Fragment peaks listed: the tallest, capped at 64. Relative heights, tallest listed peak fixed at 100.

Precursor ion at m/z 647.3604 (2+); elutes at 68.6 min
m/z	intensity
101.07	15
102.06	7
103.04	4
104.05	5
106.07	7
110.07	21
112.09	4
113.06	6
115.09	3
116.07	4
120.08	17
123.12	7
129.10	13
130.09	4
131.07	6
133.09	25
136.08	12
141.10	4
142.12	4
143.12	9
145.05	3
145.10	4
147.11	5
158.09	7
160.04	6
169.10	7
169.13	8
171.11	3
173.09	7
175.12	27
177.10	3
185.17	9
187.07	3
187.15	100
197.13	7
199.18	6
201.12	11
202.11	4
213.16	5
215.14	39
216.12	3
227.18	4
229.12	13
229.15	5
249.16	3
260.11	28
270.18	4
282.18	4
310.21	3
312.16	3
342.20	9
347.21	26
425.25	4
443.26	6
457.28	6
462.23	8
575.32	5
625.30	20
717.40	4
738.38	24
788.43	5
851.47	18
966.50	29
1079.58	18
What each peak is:
ion	m/z
y1 +R	175.12
y3 +TA	347.21
y4 +D	462.23
y5 +Y	625.30
y6 +L	738.38
y7 +I	851.47
y8 +D	966.50
y9 +I	1079.58
b2 +TL	215.14
b4 +ID	443.26
y1-NH3	158.09
b2-H2O	197.13
b3-H2O	310.21
b4-H2O	425.25
a2	187.15
internal TA-CO	145.10
internal TA	173.09
internal LI-CO	199.18
internal ID-CO	201.12
internal LI	227.18
internal ID	229.12
internal LID	342.20
Imm-R-NH3	112.09
Imm-Y	136.08
Possible sequences:
* TLIDILYDTAR - 0.99
PTMs: none
Mass error: +6.7 ppm
Cleavages seen: 8 of 10
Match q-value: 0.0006
Neutral mass: 1292.706 Da
Stretches of unproven order: T1-L2, T9-A10

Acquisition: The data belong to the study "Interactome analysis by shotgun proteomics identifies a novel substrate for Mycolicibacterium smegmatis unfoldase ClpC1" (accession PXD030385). Sampled organism(s): Mycolicibacterium smegmatis MC2 155. Recorded for this sample: strain: MC2155; treatment: anti-FLAG co-immunoprecipitation. Proteins were proteolysed with trypsin. Note that the instrument was Q Exactive.